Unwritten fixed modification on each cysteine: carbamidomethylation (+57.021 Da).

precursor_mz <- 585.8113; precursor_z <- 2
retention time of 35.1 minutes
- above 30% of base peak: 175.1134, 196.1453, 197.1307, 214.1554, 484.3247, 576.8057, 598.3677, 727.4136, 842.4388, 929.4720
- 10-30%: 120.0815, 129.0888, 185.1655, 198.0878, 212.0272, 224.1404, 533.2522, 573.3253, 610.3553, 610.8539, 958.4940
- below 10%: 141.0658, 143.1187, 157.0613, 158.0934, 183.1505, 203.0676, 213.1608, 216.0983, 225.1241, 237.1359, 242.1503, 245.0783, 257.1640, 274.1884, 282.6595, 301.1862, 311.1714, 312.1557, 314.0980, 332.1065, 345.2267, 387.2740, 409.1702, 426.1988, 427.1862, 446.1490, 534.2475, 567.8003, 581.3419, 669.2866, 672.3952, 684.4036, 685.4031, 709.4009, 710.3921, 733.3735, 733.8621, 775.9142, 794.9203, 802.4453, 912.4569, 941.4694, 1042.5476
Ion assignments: y2 at 274.19; y3 at 387.27; y4 at 484.32; y5 at 598.37; y6 at 727.41; y7 at 842.44; y8 at 929.47; y9 at 1042.55; b2 at 242.15; y1-17 at 158.09; y2-17 at 257.16; y5-17 at 581.34; y6-18 at 709.40; y6-17 at 710.39; b2-18 at 224.14; b2-17 at 225.12; b3-18 at 311.17; b3-17 at 312.16; b4-18 at 426.20; b4-17 at 427.19; b6-18 at 669.29; a2 at 214.16; a3 at 301.19; p-18(2+) at 576.81; int. IV-28 at 185.17; int. SD at 203.07; int. IV at 213.16; int. DE at 245.08
Sequence: QLSDENPIVR (prob. 99%)
Calculated mass: 1169.6041 Da; Precursor error: +3.4 ppm; Bonds covered: 8 of 9; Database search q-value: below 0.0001; Neutral mass: 1169.608 Da; Order taken from the database: V9-R10

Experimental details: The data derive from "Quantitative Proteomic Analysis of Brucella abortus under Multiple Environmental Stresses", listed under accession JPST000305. The sample material stems from Brucella abortus. Sample conditions: strain: 104-M; material: cells. The protein sample was treated with trypsin for digestion. Spectra from Q Exactive.